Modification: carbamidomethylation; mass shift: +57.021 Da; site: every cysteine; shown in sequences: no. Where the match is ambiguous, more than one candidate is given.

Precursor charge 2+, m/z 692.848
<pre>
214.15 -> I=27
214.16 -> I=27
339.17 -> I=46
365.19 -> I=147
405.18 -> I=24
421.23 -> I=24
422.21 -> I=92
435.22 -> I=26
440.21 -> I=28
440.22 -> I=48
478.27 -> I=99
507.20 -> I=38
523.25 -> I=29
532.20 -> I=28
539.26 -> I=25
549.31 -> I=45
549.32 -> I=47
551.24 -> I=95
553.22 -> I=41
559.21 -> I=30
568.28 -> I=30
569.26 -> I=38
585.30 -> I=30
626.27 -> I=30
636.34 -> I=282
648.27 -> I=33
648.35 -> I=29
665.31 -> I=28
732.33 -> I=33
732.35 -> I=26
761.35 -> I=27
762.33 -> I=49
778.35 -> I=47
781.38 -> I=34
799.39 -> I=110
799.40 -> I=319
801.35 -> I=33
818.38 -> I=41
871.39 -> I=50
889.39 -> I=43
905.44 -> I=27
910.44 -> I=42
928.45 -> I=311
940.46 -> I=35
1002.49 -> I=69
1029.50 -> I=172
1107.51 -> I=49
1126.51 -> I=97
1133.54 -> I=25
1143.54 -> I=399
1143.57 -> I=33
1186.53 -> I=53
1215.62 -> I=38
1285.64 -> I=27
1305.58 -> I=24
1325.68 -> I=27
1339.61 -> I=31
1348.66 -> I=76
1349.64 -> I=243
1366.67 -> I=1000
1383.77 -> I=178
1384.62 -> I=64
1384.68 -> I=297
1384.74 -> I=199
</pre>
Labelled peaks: 365.19 = y3 +MSK, 478.27 = y4 +L, 549.31 = y5 +A, 636.34 = y6 +S, 799.40 = y7 +Y, 928.45 = y8 +E, 1029.50 = y9 +T, 1143.54 = y10 +N, 781.38 = y7-18, 910.44 = y8-18, 1126.51 = y10-17, 339.17 = b3-17, 440.22 = b4-17, 568.28 = b5-18, 569.26 = b5-17, 732.33 = b6-17, 818.38 = b7-18, 1002.49 = b9-18, 1133.54 = b10-18, 214.15 = a2, 1384.68 = precursor, 435.22 = internal-YSAL
Call: QINTEYSALMSK 99%
Mods: none
Source protein: 4-hydroxyphenylpyruvate dioxygenase (hppD, A0A3M7THX7)
Protein's organism: Chryseobacterium nematophagum

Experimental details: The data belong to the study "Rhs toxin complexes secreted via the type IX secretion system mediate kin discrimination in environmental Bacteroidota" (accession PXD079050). The sample is from Chryseobacterium nematophagum. Experimental condition: material: culture supernatant (secreted proteins); time: overnight culture; extract: TCA precipitation. Cleavage enzyme: trypsin. Spectrometer: timsTOF HT.